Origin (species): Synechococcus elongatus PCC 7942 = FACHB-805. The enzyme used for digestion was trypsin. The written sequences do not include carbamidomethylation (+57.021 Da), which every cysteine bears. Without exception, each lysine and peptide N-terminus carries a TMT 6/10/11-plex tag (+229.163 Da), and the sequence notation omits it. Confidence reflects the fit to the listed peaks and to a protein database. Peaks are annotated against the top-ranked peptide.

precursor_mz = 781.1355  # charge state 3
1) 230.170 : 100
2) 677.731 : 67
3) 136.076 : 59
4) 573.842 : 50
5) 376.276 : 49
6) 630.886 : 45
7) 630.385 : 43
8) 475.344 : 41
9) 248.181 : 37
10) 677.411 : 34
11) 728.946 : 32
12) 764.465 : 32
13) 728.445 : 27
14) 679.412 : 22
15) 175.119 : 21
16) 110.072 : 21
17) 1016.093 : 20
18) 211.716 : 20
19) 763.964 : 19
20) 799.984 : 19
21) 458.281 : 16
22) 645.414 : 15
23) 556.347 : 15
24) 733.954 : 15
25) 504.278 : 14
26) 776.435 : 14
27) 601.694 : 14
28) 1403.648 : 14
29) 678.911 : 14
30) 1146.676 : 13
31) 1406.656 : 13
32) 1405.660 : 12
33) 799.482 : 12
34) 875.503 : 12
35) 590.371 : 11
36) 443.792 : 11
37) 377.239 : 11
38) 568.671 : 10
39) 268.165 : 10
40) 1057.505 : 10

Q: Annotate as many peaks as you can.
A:
whole tag	230.170
y1	376.276
b4 2+	443.792
b2	458.281
y2	475.344
b6 2+	556.347
y3	590.371
b8 2+	677.411
b9 2+	733.954
y5	776.435
y6	875.503

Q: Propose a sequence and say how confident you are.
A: {"IDAKPQLEIVADDVK": 0.99}

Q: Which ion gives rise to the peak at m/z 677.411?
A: At m/z 677.411: b8 2+, corresponding to the first 8 residues (IDAKPQLE), charge 2+.

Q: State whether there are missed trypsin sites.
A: Zero.

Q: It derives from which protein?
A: Iron-regulated ABC transporter permease protein SufD (Synpcc7942_1737, Q31MF2), residues 358 to 372; the same sequence is also encoded elsewhere (other genes: 1).